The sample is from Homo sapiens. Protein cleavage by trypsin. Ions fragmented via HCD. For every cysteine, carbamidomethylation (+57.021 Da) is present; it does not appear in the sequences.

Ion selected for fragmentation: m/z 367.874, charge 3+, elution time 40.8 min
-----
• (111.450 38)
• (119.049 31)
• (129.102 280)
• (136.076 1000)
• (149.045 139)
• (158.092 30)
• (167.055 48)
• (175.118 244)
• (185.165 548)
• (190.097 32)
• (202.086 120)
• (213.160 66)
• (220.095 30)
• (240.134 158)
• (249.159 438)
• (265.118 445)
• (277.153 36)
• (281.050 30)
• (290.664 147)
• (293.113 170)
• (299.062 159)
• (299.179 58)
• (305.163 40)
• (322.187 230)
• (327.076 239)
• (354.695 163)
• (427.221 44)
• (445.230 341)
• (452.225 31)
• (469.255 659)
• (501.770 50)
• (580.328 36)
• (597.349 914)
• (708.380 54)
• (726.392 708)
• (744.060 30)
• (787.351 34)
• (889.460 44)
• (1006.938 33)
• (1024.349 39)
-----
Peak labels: y1 (175.12) | y2 (322.19) | y3 (469.26) | y4 (597.35) | y4(2+) (299.18) | y5 (726.39) | y6 (889.46) | y6(2+) (445.23) | y7(2+) (501.77) | b2 (213.16) | y1-NH3 (158.09) | y2-NH3 (305.16) | y3-NH3 (452.23) | y4-NH3 (580.33) | y4-NH3(2+) (290.66) | y5-H2O (708.38) | y5-H2O(2+) (354.70) | a2 (185.17) | int(LY-CO) (249.16) | int(YE-CO) (265.12) | int(LY) (277.15) | int(YE) (293.11) | immonium Y (136.08)
What it could be:
1. VLYEKFFR, probability 99%
Modifications: none; Molecular formula: C55H80N12O12; Calculated monoisotopic mass: 1100.6019 Da; Backbone bonds with an ion: 7 of 7; Protein: Peroxisomal 2,4-dienoyl-CoA reductase [(3E)-enoyl-CoA-producing] (DECR2, Q9NUI1); Protein positions: 147-154; Measured neutral mass: 1100.600 Da; Residues the ladder does not order: none